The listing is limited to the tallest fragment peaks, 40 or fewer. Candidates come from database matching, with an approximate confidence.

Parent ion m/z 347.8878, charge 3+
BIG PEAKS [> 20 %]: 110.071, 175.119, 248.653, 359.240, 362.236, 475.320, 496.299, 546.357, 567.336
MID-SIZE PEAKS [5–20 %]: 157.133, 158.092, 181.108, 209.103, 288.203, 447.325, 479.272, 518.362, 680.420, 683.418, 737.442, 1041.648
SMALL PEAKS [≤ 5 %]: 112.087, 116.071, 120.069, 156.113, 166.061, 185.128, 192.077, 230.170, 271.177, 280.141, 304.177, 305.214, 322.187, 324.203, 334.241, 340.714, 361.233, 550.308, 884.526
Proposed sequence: [TMTpro]-GLAHAIR
Estimated probability: 0.99
Other candidates: nothing close
Chemical formula: C40[13C]7H81N13[15N]2O11; Monoisotopic mass: 1040.6416 Da; Error: +0.0 ppm; Explained intensity: 93%; Bond coverage: 6 of 6; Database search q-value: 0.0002; Measured neutral mass: 1040.642 Da
Fragment ions: y1 175.119, y2 288.203, y3 359.240, y4 496.299, y4^2 248.653, y5 567.336, y6 680.420, y6^2 340.714, b1 362.236, b2 475.320, b3 546.357, b4 683.418, y1-NH3 158.092, y2-NH3 271.177, y4-NH3 479.272, y5-NH3 550.308, a1 334.241, a2 447.325, a3 518.362, p 1041.648, internal LA-CO 157.133, internal AH-CO 181.108, internal LA 185.128, internal AH 209.103, internal AHA 280.141, internal LAH 322.187, immonium H 110.071, immonium R-NH3 112.087, intact tag 305.214

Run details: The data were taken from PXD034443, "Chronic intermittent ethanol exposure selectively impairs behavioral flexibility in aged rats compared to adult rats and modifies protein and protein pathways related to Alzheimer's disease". Sample from Rattus norvegicus. The sample: material: hippocampus; time: young adult (8 weeks old at start); tmt mix: ethanol gavage and water gavage rats; fraction: 7. Protease: trypsin. Spectrometer: Q Exactive HF.